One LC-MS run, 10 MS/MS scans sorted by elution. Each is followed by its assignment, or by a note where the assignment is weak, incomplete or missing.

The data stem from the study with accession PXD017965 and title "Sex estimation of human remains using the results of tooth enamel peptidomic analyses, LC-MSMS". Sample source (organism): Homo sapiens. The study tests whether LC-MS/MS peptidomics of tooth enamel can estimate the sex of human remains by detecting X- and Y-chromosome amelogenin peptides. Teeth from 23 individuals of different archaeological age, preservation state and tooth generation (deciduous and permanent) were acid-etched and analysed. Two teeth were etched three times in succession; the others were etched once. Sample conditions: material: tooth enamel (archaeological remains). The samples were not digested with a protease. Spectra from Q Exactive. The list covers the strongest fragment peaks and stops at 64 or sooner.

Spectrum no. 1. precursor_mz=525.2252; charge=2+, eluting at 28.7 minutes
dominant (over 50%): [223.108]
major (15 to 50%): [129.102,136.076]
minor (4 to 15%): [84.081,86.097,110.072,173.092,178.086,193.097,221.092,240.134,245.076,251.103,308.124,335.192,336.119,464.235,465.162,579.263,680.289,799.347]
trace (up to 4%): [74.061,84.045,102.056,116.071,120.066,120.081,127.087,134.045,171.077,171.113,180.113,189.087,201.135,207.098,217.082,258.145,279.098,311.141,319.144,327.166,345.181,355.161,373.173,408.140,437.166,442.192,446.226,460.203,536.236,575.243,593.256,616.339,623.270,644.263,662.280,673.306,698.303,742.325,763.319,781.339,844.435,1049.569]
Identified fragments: 120.066 is y1 +T, 207.098 is y2 +S, 335.192 is y3 +K, 464.235 is y4 +E, 579.263 is y5 +D, 742.325 is y6 +Y, 799.347 is y7 +G, 251.103 is b2 +SY, 308.124 is b3 +G, 102.056 is y1-H2O, 189.087 is y2-H2O, 446.226 is y4-H2O, 781.339 is y7-H2O, 223.108 is a2, 193.097 is YG-CO internal, 217.082 is DE-CO internal, 221.092 is YG internal, 240.134 is EK-H2O internal, 245.076 is DE internal, 258.145 is EK internal, 279.098 is YD internal, 336.119 is GYD internal, 355.161 is DEK-H2O internal, 373.173 is DEK internal, 408.140 is YDE internal, 460.203 is DEKS internal, 465.162 is GYDE internal, 536.236 is YDEK internal, 74.061 is imm T, 84.045 is imm E-H2O, 84.081 is imm K-NH3, 136.076 is imm Y
Potential peptides: {"SYGYDEKST": 0.99}
Precursor error: +0.9 ppm; Source protein: Collagen alpha-1(I) chain (COL1A1, P02452); Observed mass: 1048.436 Da; Order taken from the database: S1-Y2

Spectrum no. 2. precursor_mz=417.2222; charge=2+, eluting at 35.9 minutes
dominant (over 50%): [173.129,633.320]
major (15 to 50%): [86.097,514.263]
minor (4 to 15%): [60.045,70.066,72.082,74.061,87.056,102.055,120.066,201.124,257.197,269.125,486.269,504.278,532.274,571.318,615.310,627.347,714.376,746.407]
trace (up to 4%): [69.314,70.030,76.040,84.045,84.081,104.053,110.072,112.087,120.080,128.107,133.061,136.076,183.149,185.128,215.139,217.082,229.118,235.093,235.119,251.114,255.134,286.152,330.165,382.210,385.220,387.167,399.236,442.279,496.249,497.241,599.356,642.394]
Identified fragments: -
Potential peptides: not identified
Observed mass: 832.430 Da

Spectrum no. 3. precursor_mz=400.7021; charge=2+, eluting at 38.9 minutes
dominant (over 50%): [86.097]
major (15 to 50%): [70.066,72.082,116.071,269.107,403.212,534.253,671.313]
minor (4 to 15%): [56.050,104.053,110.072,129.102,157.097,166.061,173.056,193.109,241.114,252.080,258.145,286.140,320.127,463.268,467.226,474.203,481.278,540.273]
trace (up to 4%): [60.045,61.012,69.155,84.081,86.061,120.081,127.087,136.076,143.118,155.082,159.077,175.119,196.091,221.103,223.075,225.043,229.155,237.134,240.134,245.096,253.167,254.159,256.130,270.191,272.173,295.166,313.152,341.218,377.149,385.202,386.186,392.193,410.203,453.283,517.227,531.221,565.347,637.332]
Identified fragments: 223.075 is y2 +M(ox)G, 320.127 is y3 +P, 377.149 is y4 +G, 474.203 is y5 +P, 531.221 is y6 +G, 157.097 is b2 +VG, 481.278 is b6, 159.077 is y2-CH4SO, 256.130 is y3-CH4SO, 313.152 is y4-CH4SO, 410.203 is y5-CH4SO, 467.226 is y6-CH4SO, 637.332 is y8-CH4SO, 463.268 is b6-H2O, 129.102 is a2, 453.283 is a6, 392.193 is precursor-NH3++, 127.087 is GP-CO internal, 155.082 is GP internal, 245.096 is PM(ox) internal, 70.066 is imm P, 72.082 is imm V, 86.097 is imm L/I, 104.053 is imm M
Potential peptides: {"VGLGPGPM(ox)G": 0.95}
Precursor error: -0.2 ppm; Source protein: Collagen alpha-2(I) chain (COL1A2, P08123); Observed mass: 799.390 Da; Order taken from the database: V1-G2, M8-G9

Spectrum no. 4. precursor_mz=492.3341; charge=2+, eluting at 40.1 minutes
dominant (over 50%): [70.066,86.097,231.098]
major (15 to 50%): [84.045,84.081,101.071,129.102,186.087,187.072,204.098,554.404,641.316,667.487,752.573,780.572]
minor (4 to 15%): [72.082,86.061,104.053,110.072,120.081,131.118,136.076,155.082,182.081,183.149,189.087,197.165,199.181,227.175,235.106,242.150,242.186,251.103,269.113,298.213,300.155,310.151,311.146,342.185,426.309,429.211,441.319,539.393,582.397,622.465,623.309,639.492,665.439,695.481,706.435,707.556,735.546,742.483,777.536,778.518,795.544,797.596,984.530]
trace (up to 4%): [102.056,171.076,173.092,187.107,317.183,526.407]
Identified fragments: 204.098 is y2 +QG, 317.183 is y3 +L, 742.483 is y7, 242.186 is b2 +LK, 441.319 is b4 +KA, 554.404 is b5 +L, 667.487 is b6 +L, 780.572 is b7 +L, 186.087 is y2-H2O, 187.072 is y2-NH3, 300.155 is y3-NH3, 526.407 is a5, 639.492 is a6, 752.573 is a7, 298.213 is ALL internal, 426.309 is KALL internal, 84.045 is imm Q-NH3, 84.081 is imm K-NH3, 86.097 is imm L/I, 101.071 is imm Q
Potential peptides: {"LKKALLLQG": 0.85}
Precursor error: -0.3 ppm; Observed mass: 982.654 Da; Order taken from the database: L1-K2, K3-A4, Q8-G9

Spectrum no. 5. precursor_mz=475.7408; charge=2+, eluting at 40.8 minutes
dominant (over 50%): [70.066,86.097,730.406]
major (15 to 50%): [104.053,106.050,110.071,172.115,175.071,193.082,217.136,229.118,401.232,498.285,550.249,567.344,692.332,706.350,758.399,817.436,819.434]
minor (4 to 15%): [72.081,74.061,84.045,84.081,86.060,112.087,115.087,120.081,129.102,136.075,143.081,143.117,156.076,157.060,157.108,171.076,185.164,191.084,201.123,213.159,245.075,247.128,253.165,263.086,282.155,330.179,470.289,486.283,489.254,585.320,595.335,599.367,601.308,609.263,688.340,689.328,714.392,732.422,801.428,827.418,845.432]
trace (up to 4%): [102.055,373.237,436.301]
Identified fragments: 106.050 is y1 +S, 193.082 is y2 +S, 550.249 is y5 +PPY, 706.350 is y6 +R, 819.434 is y7 +I, 401.232 is b3 +MIR, 498.285 is b4 +P, 595.335 is b5 +P, 758.399 is b6 +Y, 845.432 is b7 +S, 175.071 is y2-H2O, 688.340 is y6-H2O, 689.328 is y6-NH3, 801.428 is y7-H2O, 827.418 is b7-H2O, 217.136 is a2, 373.237 is a3, 470.289 is a4, 567.344 is a5, 730.406 is a6, 817.436 is a7, 70.066 is imm P, 86.097 is imm L/I, 104.053 is imm M, 112.087 is imm R-NH3, 136.075 is imm Y
Potential peptides: {"MIRPPYSS": 0.99}
Precursor error: -2.2 ppm; Source protein: Amelogenin, Y isoform (AMELY, Q99218); Observed mass: 949.467 Da; Order taken from the database: none

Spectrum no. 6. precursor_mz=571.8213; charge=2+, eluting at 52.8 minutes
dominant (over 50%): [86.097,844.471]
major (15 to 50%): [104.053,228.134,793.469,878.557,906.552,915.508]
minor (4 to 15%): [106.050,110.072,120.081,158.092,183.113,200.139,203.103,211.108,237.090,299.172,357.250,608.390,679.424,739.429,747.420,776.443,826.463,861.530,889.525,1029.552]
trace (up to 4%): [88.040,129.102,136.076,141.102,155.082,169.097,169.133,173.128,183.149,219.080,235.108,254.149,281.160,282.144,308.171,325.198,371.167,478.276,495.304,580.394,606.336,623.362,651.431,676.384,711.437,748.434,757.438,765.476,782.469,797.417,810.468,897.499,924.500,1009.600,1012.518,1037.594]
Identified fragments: 106.050 is y1 +S, 237.090 is y2 +M, 676.384 is y6, 747.420 is y7 +A, 844.471 is y8 +P, 915.508 is y9 +A, 1029.552 is y10 +N, 228.134 is b2 +LN, 299.172 is b3 +A, 623.362 is b6 +PAR, 793.469 is b8 +LG, 906.552 is b9 +I, 1037.594 is b10 +M, 88.040 is y1-H2O, 219.080 is y2-H2O, 826.463 is y8-H2O, 897.499 is y9-H2O, 1012.518 is y10-NH3, 211.108 is b2-NH3, 281.160 is b3-H2O, 282.144 is b3-NH3, 606.336 is b6-NH3, 776.443 is b8-NH3, 889.525 is b9-NH3, 200.139 is a2, 765.476 is a8, 878.557 is a9, 1009.600 is a10, 141.102 is AP-CO internal, 169.097 is AP internal, 325.198 is PAR internal, 495.304 is PARLG internal, 608.390 is PARLGI internal, 86.097 is imm L/I, 104.053 is imm M
Potential peptides: {"LNAPARLGIMS": 0.99}
Precursor error: +0.2 ppm; Source protein: Ameloblastin (AMBN, Q9NP70); Observed mass: 1141.628 Da; Order taken from the database: L7-G8

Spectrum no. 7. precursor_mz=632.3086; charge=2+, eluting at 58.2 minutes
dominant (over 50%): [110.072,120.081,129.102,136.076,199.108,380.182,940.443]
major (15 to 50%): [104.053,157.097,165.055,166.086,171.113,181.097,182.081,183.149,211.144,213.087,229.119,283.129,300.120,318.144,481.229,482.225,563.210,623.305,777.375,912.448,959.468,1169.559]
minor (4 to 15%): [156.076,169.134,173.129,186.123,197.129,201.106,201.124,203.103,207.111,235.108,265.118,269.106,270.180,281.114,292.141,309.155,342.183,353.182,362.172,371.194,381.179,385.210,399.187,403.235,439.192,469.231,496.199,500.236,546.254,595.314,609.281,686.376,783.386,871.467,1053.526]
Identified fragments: 182.081 is y1 +Y, 283.129 is y2 +T, 380.182 is y3 +P, 481.229 is y4 +T, 157.097 is b2 +GV, 270.180 is b3 +L, 385.210 is b4 +D, 783.386 is b8, 265.118 is y2-H2O, 362.172 is y3-H2O, 129.102 is a2, 623.305 is precursor-H2O++, 300.120 is PDS internal, 399.187 is PDSV internal, 500.236 is PDSVT internal, 136.076 is imm Y
Potential peptides: {"GVLDPDSVTPTY": 0.90, "GVLDDPSVTPTY": 0.05}
Precursor error: -0.3 ppm; Source protein: Biglycan (BGN, P21810); Observed mass: 1262.603 Da; Order taken from the database: G1-V2, P5-V8

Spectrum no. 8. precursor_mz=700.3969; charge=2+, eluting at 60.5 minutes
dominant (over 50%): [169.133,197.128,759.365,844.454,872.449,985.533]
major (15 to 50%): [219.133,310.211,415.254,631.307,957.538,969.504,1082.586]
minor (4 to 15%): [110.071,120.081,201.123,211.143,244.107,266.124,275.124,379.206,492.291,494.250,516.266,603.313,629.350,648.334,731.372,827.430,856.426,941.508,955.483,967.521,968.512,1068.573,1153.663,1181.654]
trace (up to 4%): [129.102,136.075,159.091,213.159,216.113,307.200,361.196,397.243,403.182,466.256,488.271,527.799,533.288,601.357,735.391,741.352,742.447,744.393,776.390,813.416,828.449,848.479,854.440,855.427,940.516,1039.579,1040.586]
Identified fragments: 219.133 is y2 +LS, 415.254 is y4 +PV, 244.107 is b2 +GW, 494.250 is b4 +LH, 631.307 is b5 +H, 759.365 is b6 +Q, 872.449 is b7 +I, 985.533 is b8 +I, 1082.586 is b9 +P, 1181.654 is b10 +V, 201.123 is y2-H2O, 397.243 is y4-H2O, 741.352 is b6-H2O, 854.440 is b7-H2O, 855.427 is b7-NH3, 967.521 is b8-H2O, 968.512 is b8-NH3, 533.288 is b9-NH3++, 216.113 is a2, 466.256 is a4, 603.313 is a5, 731.372 is a6, 844.454 is a7, 957.538 is a8, 1153.663 is a10, 169.133 is PV-CO internal, 197.128 is PV internal, 211.143 is IP internal, 213.159 is VL internal, 266.124 is HQ internal, 275.124 is HH internal, 310.211 is IPV internal, 379.206 is HQI internal, 403.182 is HHQ internal, 492.291 is HQII internal, 516.266 is LHHQ internal, 110.071 is imm H, 159.091 is imm W
Potential peptides: {"GWLHHQIIPVLS": 0.99}
Precursor error: +1.5 ppm; Source protein: Amelogenin, X isoform (AMELX, Q99217); Observed mass: 1398.779 Da; Order taken from the database: G1-W2, L3-H4, L11-S12

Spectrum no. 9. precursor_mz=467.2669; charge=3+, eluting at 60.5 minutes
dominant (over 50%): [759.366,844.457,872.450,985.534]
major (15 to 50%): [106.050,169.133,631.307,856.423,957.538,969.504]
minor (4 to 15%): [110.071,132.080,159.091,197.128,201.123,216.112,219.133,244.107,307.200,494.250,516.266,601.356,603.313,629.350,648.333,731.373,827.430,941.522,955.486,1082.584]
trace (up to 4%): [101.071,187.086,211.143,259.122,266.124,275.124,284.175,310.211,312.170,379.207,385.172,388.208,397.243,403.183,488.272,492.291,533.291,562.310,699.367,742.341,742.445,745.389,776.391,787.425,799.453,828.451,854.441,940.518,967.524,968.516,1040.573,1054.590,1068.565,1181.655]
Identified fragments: 106.050 is y1 +S, 219.133 is y2 +L, 244.107 is b2 +GW, 494.250 is b4 +LH, 631.307 is b5 +H, 759.366 is b6 +Q, 872.450 is b7 +I, 985.534 is b8 +I, 1082.584 is b9 +P, 1181.655 is b10 +V, 201.123 is y2-H2O, 397.243 is y4-H2O, 742.341 is b6-NH3, 854.441 is b7-H2O, 967.524 is b8-H2O, 216.112 is a2, 603.313 is a5, 731.373 is a6, 844.457 is a7, 957.538 is a8, 1054.590 is a9, 169.133 is PV-CO internal, 197.128 is PV internal, 211.143 is IP internal, 266.124 is HQ internal, 275.124 is HH internal, 310.211 is IPV internal, 379.207 is HQI internal, 388.208 is LHH internal, 403.183 is HHQ internal, 492.291 is HQII internal, 516.266 is LHHQ internal, 101.071 is imm Q, 110.071 is imm H, 159.091 is imm W
Potential peptides: {"GWLHHQIIPVLS": 0.99}
Precursor error: +1.2 ppm; Source protein: Amelogenin, X isoform (AMELX, Q99217); Observed mass: 1398.779 Da; Order taken from the database: G1-W2, L3-H4

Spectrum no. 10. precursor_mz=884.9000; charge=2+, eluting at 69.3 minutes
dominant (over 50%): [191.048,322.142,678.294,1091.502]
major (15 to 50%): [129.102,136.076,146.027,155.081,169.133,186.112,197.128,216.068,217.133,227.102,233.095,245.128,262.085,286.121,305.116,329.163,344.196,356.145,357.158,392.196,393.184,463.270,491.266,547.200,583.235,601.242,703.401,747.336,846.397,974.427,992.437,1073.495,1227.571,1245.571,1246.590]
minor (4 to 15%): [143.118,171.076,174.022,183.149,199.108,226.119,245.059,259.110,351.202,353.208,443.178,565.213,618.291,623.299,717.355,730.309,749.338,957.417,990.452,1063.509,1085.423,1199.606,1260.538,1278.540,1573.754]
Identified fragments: -
Potential peptides: no reliable match
Observed mass: 1767.785 Da